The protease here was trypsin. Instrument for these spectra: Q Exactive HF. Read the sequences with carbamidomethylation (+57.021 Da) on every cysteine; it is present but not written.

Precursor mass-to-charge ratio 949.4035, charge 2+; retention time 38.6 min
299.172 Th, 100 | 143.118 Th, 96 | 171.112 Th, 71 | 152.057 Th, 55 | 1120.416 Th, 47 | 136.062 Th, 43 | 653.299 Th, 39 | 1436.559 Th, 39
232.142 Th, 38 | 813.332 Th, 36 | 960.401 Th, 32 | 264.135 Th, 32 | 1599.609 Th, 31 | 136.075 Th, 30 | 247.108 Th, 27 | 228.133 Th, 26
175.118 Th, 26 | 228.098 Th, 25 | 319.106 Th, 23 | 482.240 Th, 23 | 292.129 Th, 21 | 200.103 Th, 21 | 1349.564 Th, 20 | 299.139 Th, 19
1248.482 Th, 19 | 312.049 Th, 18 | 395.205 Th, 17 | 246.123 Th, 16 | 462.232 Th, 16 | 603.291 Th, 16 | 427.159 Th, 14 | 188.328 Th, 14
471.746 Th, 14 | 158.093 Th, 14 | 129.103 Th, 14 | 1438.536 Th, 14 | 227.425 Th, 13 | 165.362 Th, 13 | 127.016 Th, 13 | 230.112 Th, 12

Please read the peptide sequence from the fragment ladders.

For the precursor at m/z 949.4035 in charge state 2+, the neutral mass is 1896.792 Da.

y series from the C-terminal end, starting value H2O + H+ (19.018):
y1 175.118: +156.100 = R
y2 232.142: +57.024 = G
y3 395.205: +163.063 = Y
y4 482.240: +87.035 = S
y6 653.299: +171.059 = possibly G + N
y7 813.332: +160.033 = C(+57.02)
y8 960.401: +147.069 = F
y9 1120.416: +160.015 = C(+57.02)
y10 1248.482: +128.066 = Q
y12 1436.559: +188.077 = possibly G + M, or S + T
y13 1599.609: +163.050 = Y
From: last y ion; to: whole peptide (MH+); difference: 298.19 = residues left unassigned

b ions: N-terminus first, starting mass one proton (1.007):
b2 171.112: +170.105 = possibly A + V, or G + L/I
b3 299.172: +128.060 = Q
b4 462.232: +163.060 = Y

Putting the steps together: {170.105}QY{188.077}QCFC{171.059}SYGR. This is not a full sequence.

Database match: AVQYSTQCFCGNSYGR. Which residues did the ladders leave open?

AV accounts for the 170.105 gap (calc. 170.106).
ST accounts for the 188.077 gap (calc. 188.080).
GN accounts for the 171.059 gap (calc. 171.064).
The whole peptide comes to 1896.788 Da, against 1896.792 measured.

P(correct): 99%
Explained peaks: 136.075: immonium Y; 143.118: a2; 158.093: y1-NH3; 171.112: b2; 175.118: y1; 228.133: VQ internal; 230.112: TQ internal; 232.142: y2; 264.135: QY-CO internal; 292.129: QY internal; 299.172: b3; 395.205: y3; 462.232: b4; 482.240: y4; 653.299: y6; 813.332: y7; 960.401: y8; 1120.416: y9; 1248.482: y10; 1436.559: y12; 1599.609: y13